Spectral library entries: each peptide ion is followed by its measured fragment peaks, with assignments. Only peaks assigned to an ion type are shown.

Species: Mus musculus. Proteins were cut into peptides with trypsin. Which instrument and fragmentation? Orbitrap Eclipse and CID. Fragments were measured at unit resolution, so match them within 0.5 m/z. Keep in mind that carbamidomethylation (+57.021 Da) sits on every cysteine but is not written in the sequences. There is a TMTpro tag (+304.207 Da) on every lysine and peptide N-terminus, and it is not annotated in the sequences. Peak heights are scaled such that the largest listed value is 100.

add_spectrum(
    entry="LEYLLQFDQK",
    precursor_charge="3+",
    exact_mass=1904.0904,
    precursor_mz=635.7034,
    peak_list=[(412.35, 31, "b4 2+"), (421.43, 30, "y4 2+"), (451.43, 68, "y1"), (452.43, 5, "y1 M+1"), (468.94, 98, "b5 2+"), (476.48, 19, "y5-H2O 2+"), (485.36, 36, "y5 2+"), (533.07, 55, "b6 2+"), (542.05, 14, "y6 2+"), (547.36, 3, "b2"), (579.41, 53, "y2"), (606.42, 70, "b7 2+"), (663.86, 8, "b8 2+"), (694.63, 60, "y3"), (710.49, 16, "b3"), (719.05, 3, "b9-H2O 2+"), (728.07, 12, "b9 2+"), (823.65, 100, "b4"), (824.72, 12, "b4 M+1"), (841.63, 38, "y4"), (842.58, 5, "y4 M+1"), (936.69, 61, "b5"), (937.82, 5, "b5 M+1"), (951.68, 2, "y5-H2O"), (969.66, 9, "y5"), (1064.88, 50, "b6"), (1326.96, 3, "b8")]
)
Estimated confidence: high